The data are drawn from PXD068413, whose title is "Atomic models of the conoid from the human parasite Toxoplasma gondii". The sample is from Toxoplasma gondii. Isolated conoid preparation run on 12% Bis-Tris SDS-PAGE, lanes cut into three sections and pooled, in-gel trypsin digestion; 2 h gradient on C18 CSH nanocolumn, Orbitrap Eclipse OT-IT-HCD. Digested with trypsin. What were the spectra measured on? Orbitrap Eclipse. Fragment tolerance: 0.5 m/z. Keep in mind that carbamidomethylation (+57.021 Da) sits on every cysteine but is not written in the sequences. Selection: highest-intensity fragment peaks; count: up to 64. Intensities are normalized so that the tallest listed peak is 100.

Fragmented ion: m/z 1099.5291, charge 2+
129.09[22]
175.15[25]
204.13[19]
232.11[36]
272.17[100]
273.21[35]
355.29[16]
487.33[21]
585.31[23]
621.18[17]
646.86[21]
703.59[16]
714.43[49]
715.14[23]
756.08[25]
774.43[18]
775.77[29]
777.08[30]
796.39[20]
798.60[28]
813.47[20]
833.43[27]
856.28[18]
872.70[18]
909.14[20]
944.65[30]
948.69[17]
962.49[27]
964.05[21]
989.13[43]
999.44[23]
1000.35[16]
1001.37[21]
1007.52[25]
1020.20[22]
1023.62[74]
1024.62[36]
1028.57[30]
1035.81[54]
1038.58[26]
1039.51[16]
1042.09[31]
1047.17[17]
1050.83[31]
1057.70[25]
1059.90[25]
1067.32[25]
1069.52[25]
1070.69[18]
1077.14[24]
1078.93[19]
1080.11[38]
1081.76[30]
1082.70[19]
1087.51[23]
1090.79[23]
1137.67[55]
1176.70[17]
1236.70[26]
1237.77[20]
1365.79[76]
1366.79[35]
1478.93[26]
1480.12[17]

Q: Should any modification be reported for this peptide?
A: No, none to report.

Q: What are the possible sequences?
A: SKDCTQIEVNPLVETHDGR, 98%

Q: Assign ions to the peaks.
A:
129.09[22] [?]
175.15[25] [y1]
204.13[19] [?]
232.11[36] [y2]
272.17[100] [?]
273.21[35] [?]
355.29[16] [?]
487.33[21] [?]
585.31[23] [y5]
621.18[17] [?]
646.86[21] [?]
703.59[16] [?]
714.43[49] [y6]
715.14[23] [?]
756.08[25] [?]
774.43[18] [?]
775.77[29] [?]
777.08[30] [?]
796.39[20] [y7-NH3]
798.60[28] [?]
813.47[20] [y7]
833.43[27] [b7]
856.28[18] [?]
872.70[18] [?]
909.14[20] [?]
944.65[30] [?]
948.69[17] [?]
962.49[27] [b8]
964.05[21] [?]
989.13[43] [?]
999.44[23] [?]
1000.35[16] [?]
1001.37[21] [?]
1007.52[25] [?]
1020.20[22] [?]
1023.62[74] [y9]
1024.62[36] [y9 isotope]
1028.57[30] [?]
1035.81[54] [?]
1038.58[26] [?]
1039.51[16] [?]
1042.09[31] [?]
1047.17[17] [?]
1050.83[31] [?]
1057.70[25] [?]
1059.90[25] [?]
1067.32[25] [?]
1069.52[25] [?]
1070.69[18] [?]
1077.14[24] [?]
1078.93[19] [?]
1080.11[38] [?]
1081.76[30] [?]
1082.70[19] [?]
1087.51[23] [?]
1090.79[23] [precursor-H2O++]
1137.67[55] [y10]
1176.70[17] [?]
1236.70[26] [y11]
1237.77[20] [y11 isotope]
1365.79[76] [y12]
1366.79[35] [y12 isotope]
1478.93[26] [y13]
1480.12[17] [y13 isotope]

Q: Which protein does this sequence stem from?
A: Succinate--CoA ligase [ADP-forming] subunit beta, mitochondrial (TGME49_309752, A0A125YHZ4), residues 278 to 296.

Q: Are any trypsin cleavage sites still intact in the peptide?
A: The sequence shows 1: after K2.